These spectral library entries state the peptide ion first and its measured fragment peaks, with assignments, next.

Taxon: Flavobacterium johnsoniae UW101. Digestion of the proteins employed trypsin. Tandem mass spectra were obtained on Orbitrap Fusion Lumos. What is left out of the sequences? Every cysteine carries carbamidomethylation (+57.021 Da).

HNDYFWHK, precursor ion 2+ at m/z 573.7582
• 108.30 → 0.048
• 110.07 → 1.000 <immonium H>
• 128.11 → 0.073
• 129.10 → 0.054
• 129.10 → 0.518 <y1-H2O>
• 130.09 → 0.087 <y1-NH3>
• 134.89 → 0.054
• 136.07 → 0.088 <immonium Y>
• 147.11 → 0.171 <y1>
• 148.81 → 0.062
• 157.13 → 0.063
• 159.10 → 0.073
• 159.40 → 0.068
• 169.13 → 0.089
• 175.12 → 0.344
• 181.10 → 0.069
• 198.09 → 0.162
• 198.29 → 0.063
• 215.63 → 0.078
• 216.10 → 0.104
• 226.87 → 0.074
• 231.98 → 0.071
• 252.11 → 0.188 <b2>
• 266.16 → 0.120 <y2-H2O>
• 284.17 → 0.282 <y2>
• 288.20 → 0.152
• 305.56 → 0.079
• 309.12 → 0.082
• 327.13 → 0.073
• 357.74 → 0.078
• 417.25 → 0.076
• 441.17 → 0.103
• 488.28 → 0.104
• 530.20 → 0.085 <b4>
• 555.78 → 0.090
• 556.27 → 0.112
• 564.29 → 0.338
• 589.33 → 0.560
• 615.09 → 0.081
• 677.27 → 0.136 <b5>
• 688.40 → 0.224
• 772.46 → 0.102
• 773.47 → 0.110
• 780.37 → 0.100 <y5>
• 802.44 → 0.288
• 835.35 → 0.128 <a6>
• 863.34 → 0.223 <b6>
• 895.40 → 0.112 <y6>
• 914.48 → 0.120
• 929.40 → 0.108
• 930.50 → 0.140
• 1009.45 → 0.130 <y7>
• 1034.19 → 0.083
Estimated confidence: 0.99

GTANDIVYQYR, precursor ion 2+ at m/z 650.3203
• 129.10 → 0.131
• 136.73 → 0.106
• 141.07 → 0.131 <b2-H2O>
• 143.55 → 0.100
• 178.22 → 0.201
• 188.71 → 0.113
• 193.51 → 0.122
• 197.13 → 0.156
• 214.16 → 0.114
• 225.12 → 0.167
• 248.38 → 0.097
• 277.16 → 0.103
• 338.18 → 0.125 <y2>
• 379.37 → 0.119
• 396.19 → 0.127
• 400.81 → 0.113
• 442.16 → 0.123 <b5-NH3>
• 466.24 → 0.193 <y3>
• 490.06 → 0.131
• 629.30 → 0.624 <y4>
• 639.59 → 0.119
• 728.37 → 1.000 <y5>
• 771.34 → 0.140
• 841.46 → 0.366 <y6>
• 879.71 → 0.117
• 956.49 → 0.228 <y7>
• 1058.42 → 0.136
• 1070.52 → 0.279 <y8>
• 1108.74 → 0.143
• 1141.56 → 0.159 <y9>
Estimated confidence: 0.99

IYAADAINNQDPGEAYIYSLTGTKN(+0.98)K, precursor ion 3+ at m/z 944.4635
• 159.08 → 0.037 <internal TG>
• 183.11 → 0.074
• 187.07 → 0.051 <internal AD>
• 204.00 → 0.037
• 207.11 → 0.058 <internal YA-CO>
• 210.58 → 0.037
• 212.07 → 0.062
• 226.08 → 0.059
• 229.09 → 0.083 <internal NN>
• 230.15 → 0.067 <internal TK>
• 235.11 → 0.142 <internal YA>
• 243.11 → 0.091 <internal NQ>
• 244.13 → 0.047 <y2-H2O>
• 245.11 → 0.058 <y2-NH3>
• 249.16 → 1.000 <a2>
• 258.11 → 0.301 <internal AAD>
• 262.14 → 0.266 <y2>
• 274.66 → 0.037 <y5++>
• 277.15 → 0.677 <b2>
• 284.12 → 0.257 <internal PGE>
• 300.16 → 0.086 <internal DAI>
• 306.14 → 0.067 <internal YAA>
• 323.10 → 0.047
• 329.15 → 0.265 <internal AADA>
• 340.13 → 0.049
• 341.11 → 0.047
• 348.19 → 0.335 <b3>
• 355.16 → 0.214 <internal PGEA>
• 357.15 → 0.060 <internal NNQ>
• 358.14 → 0.056 <internal NQD>
• 370.21 → 0.051
• 371.19 → 0.080 <internal ADAI>
• 374.21 → 0.069
• 390.23 → 0.108 <y3>
• 397.21 → 0.055
• 399.15 → 0.040 <internal DPGE>
• 414.23 → 0.050
• 421.17 → 0.158 <internal YAAD>
• 426.29 → 0.048
• 438.13 → 0.085
• 442.23 → 0.130
• 455.15 → 0.142
• 472.18 → 0.187 <internal NNQD>
• 474.20 → 0.069
• 488.25 → 0.058
• 492.21 → 0.149
• 516.24 → 0.056 <b5-H2O>
• 518.22 → 0.109 <internal PGEAY>
• 534.26 → 0.123 <b5>
• 548.30 → 0.182 <y5>
• 554.26 → 0.046
• 560.27 → 0.049
• 577.30 → 0.101 <a6>
• 585.26 → 0.080
• 587.28 → 0.064 <b6-H2O>
• 605.29 → 0.149 <b6>
• 631.30 → 0.059 <internal PGEAYI>
• 639.27 → 0.054
• 649.35 → 0.249 <y6>
• 656.30 → 0.053
• 678.66 → 0.049
• 690.38 → 0.051 <a7>
• 718.38 → 0.056 <b7>
• 762.44 → 0.179 <y7>
• 794.37 → 0.064
• 821.92 → 0.176 <y15++>
• 849.47 → 0.350 <y8>
• 851.48 → 0.049
• 914.40 → 0.063
• 935.96 → 0.056
• 979.51 → 0.055
• 994.51 → 0.062
• 995.52 → 0.074
• 1012.53 → 0.587 <y9>
• 1046.52 → 0.063
• 1058.51 → 0.071
• 1110.55 → 0.058
• 1114.05 → 0.063 <y20++>
• 1125.61 → 0.274 <y10>
• 1243.60 → 0.061
• 1288.68 → 0.245 <y11>
• 1359.72 → 0.166 <y12>
• 1400.71 → 0.072
• 1496.72 → 0.057
• 1545.78 → 0.069 <y14>
• 1624.84 → 0.063 <y15-H2O>
• 1625.83 → 0.085 <y15-H2O isotope>
• 1642.83 → 0.625 <y15>
• 1757.86 → 0.054 <y16>
• 1758.86 → 0.080 <y16 isotope>
Estimated confidence: 0.99